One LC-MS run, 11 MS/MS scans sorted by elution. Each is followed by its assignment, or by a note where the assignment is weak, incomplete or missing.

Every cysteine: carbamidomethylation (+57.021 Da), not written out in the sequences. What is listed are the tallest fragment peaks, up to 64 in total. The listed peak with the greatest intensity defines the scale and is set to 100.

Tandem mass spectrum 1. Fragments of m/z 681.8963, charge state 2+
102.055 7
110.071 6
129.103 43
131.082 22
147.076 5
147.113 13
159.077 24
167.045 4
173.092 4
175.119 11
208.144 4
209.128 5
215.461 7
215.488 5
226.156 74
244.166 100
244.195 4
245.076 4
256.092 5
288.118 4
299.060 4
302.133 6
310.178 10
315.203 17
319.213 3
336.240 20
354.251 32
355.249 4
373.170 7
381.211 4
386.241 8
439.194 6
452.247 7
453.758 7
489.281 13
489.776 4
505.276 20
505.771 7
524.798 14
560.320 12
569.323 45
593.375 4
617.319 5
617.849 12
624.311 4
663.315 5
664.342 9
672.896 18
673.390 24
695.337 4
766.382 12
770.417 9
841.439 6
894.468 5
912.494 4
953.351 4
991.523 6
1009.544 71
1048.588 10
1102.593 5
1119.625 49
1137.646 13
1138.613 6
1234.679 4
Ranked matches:
1) KPKPAAGGAQAAAPK: 0.99
Elemental formula: C60H103N19O17 | Intensity explained: 73% | Species: Ectocarpus siliculosus
Fragment ions:
102.055 7 ?
110.071 6 ?
129.103 43 y1-H2O
131.082 22 ?
147.076 5 ?
147.113 13 y1
159.077 24 ?
167.045 4 ?
173.092 4 ?
175.119 11 ?
208.144 4 b2-H2O
209.128 5 b2-NH3
215.461 7 ?
215.488 5 ?
226.156 74 b2
244.166 100 y2
244.195 4 ?
245.076 4 ?
256.092 5 ?
288.118 4 ?
299.060 4 ?
302.133 6 ?
310.178 10 ?
315.203 17 y3
319.213 3 ?
336.240 20 b3-H2O
354.251 32 b3
355.249 4 ?
373.170 7 ?
381.211 4 ?
386.241 8 y4
439.194 6 ?
452.247 7 ?
453.758 7 b10++
489.281 13 b11++
489.776 4 ?
505.276 20 y12++
505.771 7 ?
524.798 14 b12++
560.320 12 b13++
569.323 45 y13++
593.375 4 b6
617.319 5 ?
617.849 12 y14++
624.311 4 ?
663.315 5 ?
664.342 9 ?
672.896 18 parent-H2O++
673.390 24 parent-NH3++
695.337 4 ?
766.382 12 ?
770.417 9 y9
841.439 6 ?
894.468 5 ?
912.494 4 y11
953.351 4 ?
991.523 6 ?
1009.544 71 y12
1048.588 10 b12
1102.593 5 b13-NH3
1119.625 49 b13
1137.646 13 y13
1138.613 6 ?
1234.679 4 ?

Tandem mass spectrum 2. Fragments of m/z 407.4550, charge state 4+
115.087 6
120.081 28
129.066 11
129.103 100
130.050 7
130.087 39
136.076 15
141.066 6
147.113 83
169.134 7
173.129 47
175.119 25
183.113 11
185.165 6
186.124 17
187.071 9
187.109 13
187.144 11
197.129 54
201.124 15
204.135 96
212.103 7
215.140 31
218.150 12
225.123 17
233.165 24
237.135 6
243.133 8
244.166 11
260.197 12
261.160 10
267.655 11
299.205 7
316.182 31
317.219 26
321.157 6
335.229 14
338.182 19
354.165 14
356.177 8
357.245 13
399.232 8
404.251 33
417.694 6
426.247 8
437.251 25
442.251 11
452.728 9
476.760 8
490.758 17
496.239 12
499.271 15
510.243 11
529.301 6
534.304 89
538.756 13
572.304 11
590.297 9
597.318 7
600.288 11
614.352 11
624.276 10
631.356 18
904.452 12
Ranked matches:
1) ELEVHKGEDGESLGK: 0.90
Elemental formula: C68H111N19O27 | Intensity explained: 44% | Species: Ectocarpus siliculosus
Fragment ions:
115.087 6 ?
120.081 28 ?
129.066 11 ?
129.103 100 y1-H2O
130.050 7 ?
130.087 39 y1-NH3
136.076 15 ?
141.066 6 ?
147.113 83 y1
169.134 7 ?
173.129 47 ?
175.119 25 ?
183.113 11 ?
185.165 6 ?
186.124 17 y2-H2O
187.071 9 ?
187.109 13 y2-NH3
187.144 11 ?
197.129 54 ?
201.124 15 ?
204.135 96 y2
212.103 7 ?
215.140 31 a2
218.150 12 ?
225.123 17 b2-H2O
233.165 24 ?
237.135 6 ?
243.133 8 b2
244.166 11 ?
260.197 12 ?
261.160 10 ?
267.655 11 ?
299.205 7 ?
316.182 31 ?
317.219 26 y3
321.157 6 ?
335.229 14 ?
338.182 19 ?
354.165 14 b3-H2O
356.177 8 ?
357.245 13 ?
399.232 8 ?
404.251 33 y4
417.694 6 y8++
426.247 8 ?
437.251 25 ?
442.251 11 ?
452.728 9 b8-H2O++
476.760 8 ?
490.758 17 ?
496.239 12 ?
499.271 15 ?
510.243 11 b9-H2O++
529.301 6 ?
534.304 89 ?
538.756 13 b10-H2O++
572.304 11 y6-H2O
590.297 9 b5-H2O
597.318 7 ?
600.288 11 ?
614.352 11 ?
624.276 10 ?
631.356 18 ?
904.452 12 b8-H2O
Another precursor seems to contribute: KAVTEKEPNPPVYR/4 at m/z 407.73, with 175.119 = y1, 299.205 = b3, 338.182 = y2, 437.251 = y3, 529.301 = b5, 534.304 = y4, 631.356 = y5

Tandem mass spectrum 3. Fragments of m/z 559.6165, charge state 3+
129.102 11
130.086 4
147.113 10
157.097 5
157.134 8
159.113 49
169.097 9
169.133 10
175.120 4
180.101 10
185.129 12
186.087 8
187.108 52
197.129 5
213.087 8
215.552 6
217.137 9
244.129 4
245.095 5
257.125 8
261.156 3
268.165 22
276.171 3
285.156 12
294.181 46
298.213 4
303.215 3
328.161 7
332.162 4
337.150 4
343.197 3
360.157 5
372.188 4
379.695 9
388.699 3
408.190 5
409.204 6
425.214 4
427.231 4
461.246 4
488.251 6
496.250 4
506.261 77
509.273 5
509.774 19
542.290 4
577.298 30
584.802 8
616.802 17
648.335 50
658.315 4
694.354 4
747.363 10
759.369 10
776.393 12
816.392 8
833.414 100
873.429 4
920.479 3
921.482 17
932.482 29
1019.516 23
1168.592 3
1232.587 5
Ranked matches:
1) IALM[+15.9949]PM[+15.9949]LQAEEDRK: 0.90
Elemental formula: C70H121N19O24S2 | Intensity explained: 12% | Species: Ectocarpus siliculosus
Fragment ions:
129.102 11 y1-H2O
130.086 4 y1-NH3
147.113 10 y1
157.097 5 ?
157.134 8 a2
159.113 49 ?
169.097 9 ?
169.133 10 ?
175.120 4 ?
180.101 10 ?
185.129 12 b2
186.087 8 ?
187.108 52 ?
197.129 5 ?
213.087 8 ?
215.552 6 ?
217.137 9 ?
244.129 4 ?
245.095 5 ?
257.125 8 ?
261.156 3 ?
268.165 22 ?
276.171 3 ?
285.156 12 ?
294.181 46 ?
298.213 4 b3
303.215 3 y2
328.161 7 ?
332.162 4 ?
337.150 4 ?
343.197 3 ?
360.157 5 ?
372.188 4 ?
379.695 9 ?
388.699 3 ?
408.190 5 ?
409.204 6 ?
425.214 4 ?
427.231 4 b4-H2O
461.246 4 ?
488.251 6 ?
496.250 4 ?
506.261 77 ?
509.273 5 ?
509.774 19 ?
542.290 4 ?
577.298 30 ?
584.802 8 y10-CH4SO++
616.802 17 y10++
648.335 50 ?
658.315 4 y5-H2O
694.354 4 ?
747.363 10 y6
759.369 10 ?
776.393 12 ?
816.392 8 ?
833.414 100 ?
873.429 4 ?
920.479 3 ?
921.482 17 ?
932.482 29 ?
1019.516 23 ?
1168.592 3 y10-CH4SO
1232.587 5 y10
Another precursor seems to contribute: VSVGQAAPDFK/2 at m/z 559.80, with 187.108 = b2, 294.181 = y2, 343.197 = b4, 506.261 = y4, 542.290 = b6, 577.298 = y5, 648.335 = y6, 776.393 = y7, 833.414 = y8, 932.482 = y9, 1019.516 = y10

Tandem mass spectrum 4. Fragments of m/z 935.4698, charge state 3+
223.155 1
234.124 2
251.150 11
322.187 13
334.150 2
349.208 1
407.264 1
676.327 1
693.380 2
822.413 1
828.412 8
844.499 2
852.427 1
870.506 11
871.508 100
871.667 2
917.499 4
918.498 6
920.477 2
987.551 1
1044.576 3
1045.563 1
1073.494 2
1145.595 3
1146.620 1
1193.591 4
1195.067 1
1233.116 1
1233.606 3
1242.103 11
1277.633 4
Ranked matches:
1) IHAPPGGASSISFGDQHTGPTAAAAGVTTK: 0.60
Fragment ions:
223.155 1 a2
234.124 2 ?
251.150 11 b2
322.187 13 b3
334.150 2 ?
349.208 1 y3
407.264 1 ?
676.327 1 ?
693.380 2 ?
822.413 1 ?
828.412 8 y27+++
844.499 2 ?
852.427 1 ?
870.506 11 ?
871.508 100 ?
871.667 2 ?
917.499 4 ?
918.498 6 ?
920.477 2 ?
987.551 1 y11
1044.576 3 y12
1045.563 1 ?
1073.494 2 ?
1145.595 3 y13
1146.620 1 ?
1193.591 4 y26++
1195.067 1 ?
1233.116 1 y27-H2O++
1233.606 3 y27-NH3++
1242.103 11 y27++
1277.633 4 y28++

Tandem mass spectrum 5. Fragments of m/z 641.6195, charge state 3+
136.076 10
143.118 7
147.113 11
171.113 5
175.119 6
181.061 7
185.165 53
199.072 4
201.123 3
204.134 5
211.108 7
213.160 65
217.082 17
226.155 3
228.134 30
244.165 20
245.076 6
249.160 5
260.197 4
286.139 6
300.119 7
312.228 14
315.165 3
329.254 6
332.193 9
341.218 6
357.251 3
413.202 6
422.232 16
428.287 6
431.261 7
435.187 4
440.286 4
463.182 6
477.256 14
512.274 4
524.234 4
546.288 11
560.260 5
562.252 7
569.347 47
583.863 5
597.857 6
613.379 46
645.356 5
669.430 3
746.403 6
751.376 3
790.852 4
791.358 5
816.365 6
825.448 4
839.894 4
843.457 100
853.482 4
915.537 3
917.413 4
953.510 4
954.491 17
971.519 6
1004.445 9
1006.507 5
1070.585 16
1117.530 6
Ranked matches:
1) DEPSDYVLSTGECHSVK: 0.90
Elemental formula: C80H123N21O32S | Intensity explained: 11%
Fragment ions:
136.076 10 imm. Y
143.118 7 ?
147.113 11 y1
171.113 5 ?
175.119 6 ?
181.061 7 ?
185.165 53 ?
199.072 4 ?
201.123 3 ?
204.134 5 ?
211.108 7 ?
213.160 65 ?
217.082 17 a2
226.155 3 ?
228.134 30 ?
244.165 20 ?
245.076 6 b2
249.160 5 ?
260.197 4 ?
286.139 6 ?
300.119 7 ?
312.228 14 ?
315.165 3 ?
329.254 6 ?
332.193 9 ?
341.218 6 ?
357.251 3 ?
413.202 6 ?
422.232 16 ?
428.287 6 ?
431.261 7 ?
435.187 4 ?
440.286 4 ?
463.182 6 ?
477.256 14 ?
512.274 4 ?
524.234 4 ?
546.288 11 ?
560.260 5 y15+++
562.252 7 ?
569.347 47 ?
583.863 5 ?
597.857 6 ?
613.379 46 ?
645.356 5 ?
669.430 3 ?
746.403 6 ?
751.376 3 ?
790.852 4 ?
791.358 5 y14++
816.365 6 y7
825.448 4 ?
839.894 4 y15++
843.457 100 ?
853.482 4 ?
915.537 3 ?
917.413 4 y8
953.510 4 ?
954.491 17 ?
971.519 6 ?
1004.445 9 y9
1006.507 5 ?
1070.585 16 ?
1117.530 6 y10
Another precursor seems to contribute: VIVQPTVDVQGK/2 at m/z 641.87, with 204.134 = y2, 213.160 = b2, 312.228 = b3, 332.193 = y3, 431.261 = y4, 440.286 = b4, 546.288 = y5, 645.356 = y6, 746.403 = y7, 843.457 = y8, 971.519 = y9, 1070.585 = y10

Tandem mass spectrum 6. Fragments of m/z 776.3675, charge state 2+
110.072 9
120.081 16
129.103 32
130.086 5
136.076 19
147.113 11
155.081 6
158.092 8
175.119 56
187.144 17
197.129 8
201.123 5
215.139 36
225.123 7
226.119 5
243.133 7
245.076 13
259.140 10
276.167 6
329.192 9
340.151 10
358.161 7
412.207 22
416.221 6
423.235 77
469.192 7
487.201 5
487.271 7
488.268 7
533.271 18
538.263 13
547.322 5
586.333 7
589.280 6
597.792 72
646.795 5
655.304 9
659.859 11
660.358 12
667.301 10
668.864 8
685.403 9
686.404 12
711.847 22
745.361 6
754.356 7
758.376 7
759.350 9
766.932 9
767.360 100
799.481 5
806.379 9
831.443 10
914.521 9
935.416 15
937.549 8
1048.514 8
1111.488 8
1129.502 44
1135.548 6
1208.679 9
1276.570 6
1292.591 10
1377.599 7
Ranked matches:
1) ELDELEREDFTR: 0.99
Elemental formula: C65H102N18O26 | Intensity explained: 67% | Species: Ectocarpus siliculosus
Fragment ions:
110.072 9 ?
120.081 16 imm. F
129.103 32 ?
130.086 5 ?
136.076 19 ?
147.113 11 ?
155.081 6 ?
158.092 8 y1-NH3
175.119 56 y1
187.144 17 ?
197.129 8 ?
201.123 5 ?
215.139 36 a2
225.123 7 b2-H2O
226.119 5 ?
243.133 7 b2
245.076 13 internal-DE
259.140 10 y2-NH3
276.167 6 y2
329.192 9 ?
340.151 10 b3-H2O
358.161 7 b3
412.207 22 y6++
416.221 6 ?
423.235 77 y3
469.192 7 b4-H2O
487.201 5 b4
487.271 7 ?
488.268 7 ?
533.271 18 y8++
538.263 13 y4
547.322 5 ?
586.333 7 ?
589.280 6 y9-NH3++
597.792 72 y9++
646.795 5 y10-NH3++
655.304 9 y10++
659.859 11 ?
660.358 12 ?
667.301 10 y5
668.864 8 ?
685.403 9 ?
686.404 12 ?
711.847 22 y11++
745.361 6 ?
754.356 7 ?
758.376 7 ?
759.350 9 ?
766.932 9 ?
767.360 100 parent-H2O++
799.481 5 ?
806.379 9 y6-NH3
831.443 10 ?
914.521 9 ?
935.416 15 y7-NH3
937.549 8 ?
1048.514 8 y8-NH3
1111.488 8 b9-H2O
1129.502 44 b9
1135.548 6 ?
1208.679 9 ?
1276.570 6 b10
1292.591 10 ?
1377.599 7 ?

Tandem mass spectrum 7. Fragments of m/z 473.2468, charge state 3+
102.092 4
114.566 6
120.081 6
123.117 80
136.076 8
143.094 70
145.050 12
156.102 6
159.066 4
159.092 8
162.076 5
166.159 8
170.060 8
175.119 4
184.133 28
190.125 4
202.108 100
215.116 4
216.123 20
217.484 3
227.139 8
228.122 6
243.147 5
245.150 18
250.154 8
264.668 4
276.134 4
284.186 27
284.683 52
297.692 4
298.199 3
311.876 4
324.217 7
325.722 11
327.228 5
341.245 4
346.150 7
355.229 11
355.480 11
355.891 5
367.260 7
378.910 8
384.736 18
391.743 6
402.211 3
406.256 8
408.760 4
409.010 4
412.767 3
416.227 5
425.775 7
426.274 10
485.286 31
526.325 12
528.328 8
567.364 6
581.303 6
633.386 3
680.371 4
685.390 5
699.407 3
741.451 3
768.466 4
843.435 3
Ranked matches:
1) WFQLYVYKDR: 0.90
Elemental formula: C70H96N16O16 | Intensity explained: 5% | Species: Ectocarpus siliculosus
Fragment ions:
102.092 4 ?
114.566 6 ?
120.081 6 imm. F
123.117 80 ?
136.076 8 imm. Y
143.094 70 ?
145.050 12 ?
156.102 6 ?
159.066 4 ?
159.092 8 imm. W
162.076 5 ?
166.159 8 ?
170.060 8 ?
175.119 4 y1
184.133 28 ?
190.125 4 ?
202.108 100 ?
215.116 4 ?
216.123 20 ?
217.484 3 ?
227.139 8 ?
228.122 6 ?
243.147 5 ?
245.150 18 ?
250.154 8 ?
264.668 4 ?
276.134 4 ?
284.186 27 ?
284.683 52 ?
297.692 4 ?
298.199 3 ?
311.876 4 ?
324.217 7 ?
325.722 11 ?
327.228 5 ?
341.245 4 ?
346.150 7 ?
355.229 11 ?
355.480 11 ?
355.891 5 ?
367.260 7 ?
378.910 8 ?
384.736 18 ?
391.743 6 ?
402.211 3 ?
406.256 8 ?
408.760 4 ?
409.010 4 ?
412.767 3 ?
416.227 5 ?
425.775 7 ?
426.274 10 ?
485.286 31 ?
526.325 12 ?
528.328 8 ?
567.364 6 ?
581.303 6 y4
633.386 3 ?
680.371 4 y5
685.390 5 ?
699.407 3 ?
741.451 3 ?
768.466 4 ?
843.435 3 y6

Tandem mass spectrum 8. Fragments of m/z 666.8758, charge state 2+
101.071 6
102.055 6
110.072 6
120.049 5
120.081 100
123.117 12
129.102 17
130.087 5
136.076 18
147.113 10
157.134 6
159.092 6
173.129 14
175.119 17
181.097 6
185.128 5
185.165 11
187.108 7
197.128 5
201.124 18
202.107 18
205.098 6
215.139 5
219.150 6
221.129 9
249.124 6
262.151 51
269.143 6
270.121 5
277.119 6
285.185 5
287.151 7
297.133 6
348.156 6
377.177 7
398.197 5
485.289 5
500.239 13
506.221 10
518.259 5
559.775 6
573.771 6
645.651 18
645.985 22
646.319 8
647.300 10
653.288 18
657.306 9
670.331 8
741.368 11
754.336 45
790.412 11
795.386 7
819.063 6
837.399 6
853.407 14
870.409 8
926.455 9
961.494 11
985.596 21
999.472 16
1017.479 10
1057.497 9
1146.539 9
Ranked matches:
1) SLM[+15.9949]PVVLETLSK: 0.90
Elemental formula: C59H105N13O19S | Intensity explained: 13% | Species: Ectocarpus siliculosus
Fragment ions:
101.071 6 ?
102.055 6 imm. E
110.072 6 ?
120.049 5 ?
120.081 100 ?
123.117 12 ?
129.102 17 y1-H2O
130.087 5 y1-NH3
136.076 18 ?
147.113 10 y1
157.134 6 ?
159.092 6 ?
173.129 14 a2
175.119 17 ?
181.097 6 ?
185.128 5 ?
185.165 11 ?
187.108 7 ?
197.128 5 ?
201.124 18 b2
202.107 18 ?
205.098 6 ?
215.139 5 ?
219.150 6 ?
221.129 9 ?
249.124 6 ?
262.151 51 ?
269.143 6 ?
270.121 5 ?
277.119 6 ?
285.185 5 ?
287.151 7 ?
297.133 6 ?
348.156 6 b3
377.177 7 ?
398.197 5 ?
485.289 5 ?
500.239 13 ?
506.221 10 ?
518.259 5 ?
559.775 6 ?
573.771 6 ?
645.651 18 ?
645.985 22 ?
646.319 8 ?
647.300 10 ?
653.288 18 ?
657.306 9 ?
670.331 8 ?
741.368 11 ?
754.336 45 ?
790.412 11 ?
795.386 7 ?
819.063 6 ?
837.399 6 ?
853.407 14 ?
870.409 8 ?
926.455 9 ?
961.494 11 ?
985.596 21 y9
999.472 16 ?
1017.479 10 ?
1057.497 9 ?
1146.539 9 ?
Another precursor seems to contribute: M[+15.9949]PERPPAFGFVTFEDSR/3 at m/z 666.98, with 175.119 = y1, 262.151 = y2, 377.177 = y3, 506.221 = y4, 653.288 = y5, 754.336 = y6, 795.386 = b7, 853.407 = y7, 999.472 = b9, 1057.497 = y9, 1146.539 = b10

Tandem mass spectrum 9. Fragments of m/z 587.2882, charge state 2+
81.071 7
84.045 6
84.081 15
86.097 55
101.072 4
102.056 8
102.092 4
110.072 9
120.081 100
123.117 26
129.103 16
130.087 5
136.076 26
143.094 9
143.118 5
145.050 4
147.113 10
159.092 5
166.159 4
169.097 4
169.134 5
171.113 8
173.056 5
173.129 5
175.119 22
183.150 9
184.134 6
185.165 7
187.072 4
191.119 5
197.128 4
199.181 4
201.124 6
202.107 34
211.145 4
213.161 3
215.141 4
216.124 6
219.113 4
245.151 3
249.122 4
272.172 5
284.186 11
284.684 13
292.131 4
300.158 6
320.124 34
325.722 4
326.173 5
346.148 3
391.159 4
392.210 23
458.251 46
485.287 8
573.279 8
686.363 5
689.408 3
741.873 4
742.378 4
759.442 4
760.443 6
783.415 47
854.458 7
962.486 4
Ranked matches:
1) GDFAPLDPWR: 0.99
Elemental formula: C55H76N14O15 | Intensity explained: 54% | Species: Ectocarpus siliculosus
Fragment ions:
81.071 7 ?
84.045 6 ?
84.081 15 ?
86.097 55 imm. L/I
101.072 4 ?
102.056 8 ?
102.092 4 ?
110.072 9 ?
120.081 100 imm. F
123.117 26 ?
129.103 16 ?
130.087 5 ?
136.076 26 ?
143.094 9 ?
143.118 5 ?
145.050 4 ?
147.113 10 ?
159.092 5 imm. W
166.159 4 ?
169.097 4 internal-AP
169.134 5 ?
171.113 8 ?
173.056 5 b2
173.129 5 ?
175.119 22 y1
183.150 9 internal-PL-CO
184.134 6 ?
185.165 7 ?
187.072 4 ?
191.119 5 internal-FA-CO
197.128 4 ?
199.181 4 ?
201.124 6 ?
202.107 34 ?
211.145 4 internal-PL
213.161 3 ?
215.141 4 ?
216.124 6 ?
219.113 4 internal-FA
245.151 3 ?
249.122 4 ?
272.172 5 ?
284.186 11 ?
284.684 13 ?
292.131 4 a3
300.158 6 ?
320.124 34 b3
325.722 4 ?
326.173 5 internal-PLD
346.148 3 ?
391.159 4 b4
392.210 23 y6++
458.251 46 y3
485.287 8 ?
573.279 8 y4
686.363 5 y5
689.408 3 ?
741.873 4 ?
742.378 4 ?
759.442 4 ?
760.443 6 ?
783.415 47 y6
854.458 7 y7
962.486 4 ?

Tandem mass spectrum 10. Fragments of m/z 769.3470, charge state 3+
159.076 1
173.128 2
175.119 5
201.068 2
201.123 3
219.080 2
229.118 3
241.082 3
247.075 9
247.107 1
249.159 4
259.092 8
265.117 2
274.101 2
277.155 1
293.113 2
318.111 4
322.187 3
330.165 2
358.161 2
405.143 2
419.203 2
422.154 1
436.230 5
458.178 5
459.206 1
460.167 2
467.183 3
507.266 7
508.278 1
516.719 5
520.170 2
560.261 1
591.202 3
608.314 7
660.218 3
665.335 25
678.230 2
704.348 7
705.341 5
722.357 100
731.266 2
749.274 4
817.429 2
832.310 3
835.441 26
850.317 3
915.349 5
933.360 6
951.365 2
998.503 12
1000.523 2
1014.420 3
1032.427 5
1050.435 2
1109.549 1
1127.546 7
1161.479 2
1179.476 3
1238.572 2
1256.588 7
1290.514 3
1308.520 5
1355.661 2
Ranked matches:
1) MDASDASATTVEEYLGGTANFR: 0.99
Elemental formula: C96H148N26O38S | Intensity explained: 88% | Species: Ectocarpus siliculosus
Fragment ions:
159.076 1 internal-AS
173.128 2 internal-TV-CO
175.119 5 y1
201.068 2 ?
201.123 3 internal-TV
219.080 2 a2
229.118 3 internal-VE
241.082 3 internal-EE-H2O
247.075 9 b2
247.107 1 ?
249.159 4 internal-YL-CO
259.092 8 internal-EE
265.117 2 internal-EY-CO
274.101 2 internal-DAS
277.155 1 internal-YL
293.113 2 internal-EY
318.111 4 b3
322.187 3 y2
330.165 2 internal-TVE
358.161 2 internal-VEE
405.143 2 b4
419.203 2 y3-NH3
422.154 1 internal-EEY
436.230 5 y3
458.178 5 ?
459.206 1 internal-TVEE
460.167 2 ?
467.183 3 ?
507.266 7 y4
508.278 1 ?
516.719 5 ?
520.170 2 b5
560.261 1 ?
591.202 3 b6
608.314 7 y5
660.218 3 ?
665.335 25 y6
678.230 2 ?
704.348 7 y7-H2O
705.341 5 ?
722.357 100 y7
731.266 2 b8-H2O
749.274 4 b8
817.429 2 y8-H2O
832.310 3 b9-H2O
835.441 26 y8
850.317 3 b9
915.349 5 ?
933.360 6 b10-H2O
951.365 2 b10
998.503 12 y9
1000.523 2 ?
1014.420 3 ?
1032.427 5 b11-H2O
1050.435 2 b11
1109.549 1 ?
1127.546 7 y10
1161.479 2 b12-H2O
1179.476 3 b12
1238.572 2 y11-H2O
1256.588 7 y11
1290.514 3 b13-H2O
1308.520 5 b13
1355.661 2 y12

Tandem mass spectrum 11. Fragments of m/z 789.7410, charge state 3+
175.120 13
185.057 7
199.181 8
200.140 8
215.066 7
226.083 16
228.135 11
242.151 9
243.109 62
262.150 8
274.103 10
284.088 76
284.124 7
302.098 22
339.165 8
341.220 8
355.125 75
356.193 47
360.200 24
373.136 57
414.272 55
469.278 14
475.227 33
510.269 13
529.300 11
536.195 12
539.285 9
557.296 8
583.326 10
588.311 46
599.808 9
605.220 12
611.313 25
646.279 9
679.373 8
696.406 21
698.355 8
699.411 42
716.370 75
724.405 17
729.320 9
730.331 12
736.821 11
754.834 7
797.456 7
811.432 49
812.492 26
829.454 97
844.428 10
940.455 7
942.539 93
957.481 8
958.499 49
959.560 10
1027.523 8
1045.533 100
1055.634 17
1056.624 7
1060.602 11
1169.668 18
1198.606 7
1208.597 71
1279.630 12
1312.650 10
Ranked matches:
1) TSLSSVSPGESFQTFLGIDPAVK: 0.90
Elemental formula: C106H167N25O36 | Intensity explained: 16% | Species: Ectocarpus siliculosus
Fragment ions:
175.120 13 ?
185.057 7 ?
199.181 8 ?
200.140 8 ?
215.066 7 ?
226.083 16 ?
228.135 11 ?
242.151 9 ?
243.109 62 ?
262.150 8 ?
274.103 10 ?
284.088 76 ?
284.124 7 ?
302.098 22 ?
339.165 8 ?
341.220 8 ?
355.125 75 ?
356.193 47 ?
360.200 24 ?
373.136 57 ?
414.272 55 y4
469.278 14 ?
475.227 33 ?
510.269 13 ?
529.300 11 y5
536.195 12 ?
539.285 9 ?
557.296 8 b6-H2O
583.326 10 ?
588.311 46 ?
599.808 9 ?
605.220 12 ?
611.313 25 ?
646.279 9 ?
679.373 8 ?
696.406 21 ?
698.355 8 ?
699.411 42 y7
716.370 75 ?
724.405 17 ?
729.320 9 ?
730.331 12 ?
736.821 11 ?
754.834 7 ?
797.456 7 ?
811.432 49 ?
812.492 26 y8
829.454 97 ?
844.428 10 ?
940.455 7 ?
942.539 93 y9-NH3
957.481 8 ?
958.499 49 ?
959.560 10 y9
1027.523 8 ?
1045.533 100 ?
1055.634 17 ?
1056.624 7 ?
1060.602 11 y10
1169.668 18 ?
1198.606 7 ?
1208.597 71 ?
1279.630 12 ?
1312.650 10 ?
Another precursor seems to contribute: NQILNLTTDNANILLQIDNAR/3 at m/z 789.76, with 175.120 = y1, 243.109 = b2, 356.193 = b3, 360.200 = y3, 469.278 = b4, 475.227 = y4, 583.326 = b5, 588.311 = y5, 696.406 = b6, 716.370 = y6, 797.456 = b7, 829.454 = y7, 1169.668 = y10, 1198.606 = b11, 1312.650 = b12

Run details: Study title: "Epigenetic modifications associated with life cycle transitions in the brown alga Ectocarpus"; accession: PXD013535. The sample derives from Ectocarpus siliculosus. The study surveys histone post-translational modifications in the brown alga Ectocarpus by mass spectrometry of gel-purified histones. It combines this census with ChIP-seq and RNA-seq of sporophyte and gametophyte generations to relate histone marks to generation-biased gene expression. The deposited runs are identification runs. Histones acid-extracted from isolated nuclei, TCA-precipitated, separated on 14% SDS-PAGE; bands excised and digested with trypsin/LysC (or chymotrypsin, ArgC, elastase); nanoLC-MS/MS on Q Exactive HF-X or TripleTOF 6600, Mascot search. Digestion protease: trypsin. The spectra come from Q Exactive HF-X, and fragmentation was by HCD.